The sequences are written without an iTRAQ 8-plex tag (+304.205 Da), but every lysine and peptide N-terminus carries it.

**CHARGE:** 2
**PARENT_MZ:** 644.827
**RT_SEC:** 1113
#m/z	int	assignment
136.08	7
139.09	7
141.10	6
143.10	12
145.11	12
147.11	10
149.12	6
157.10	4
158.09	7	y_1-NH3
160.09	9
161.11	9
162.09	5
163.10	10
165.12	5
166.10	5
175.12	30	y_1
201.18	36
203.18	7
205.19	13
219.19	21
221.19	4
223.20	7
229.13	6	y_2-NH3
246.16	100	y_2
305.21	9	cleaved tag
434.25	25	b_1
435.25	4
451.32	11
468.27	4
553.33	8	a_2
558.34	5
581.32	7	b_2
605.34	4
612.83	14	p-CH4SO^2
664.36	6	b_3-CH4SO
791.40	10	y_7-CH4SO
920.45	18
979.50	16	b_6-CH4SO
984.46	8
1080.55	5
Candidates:
1) EFM(ox)ISDAR [0.99]
Share of listed intensity explained: 48%
Bond coverage: 4 of 7
Source protein: Coactosin-like protein (A0A3Q1G764)
Protein positions: 111-118
Neutral mass: 1287.639 Da
Order taken from the database: M3-D6

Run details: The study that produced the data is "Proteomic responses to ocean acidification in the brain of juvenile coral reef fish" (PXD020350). Material from Acanthochromis polyacanthus was analysed. Sample details: material: whole brain; time: juvenile, 5 weeks old; extract: protein, tryptic peptides, SCX fractionated; mixed channels: control and elevated CO2 (short-term, long-term, inter-generational) for sensitive and tolerant parental phenotypes. The proteins were cleaved with trypsin. Measured on Q Exactive HF.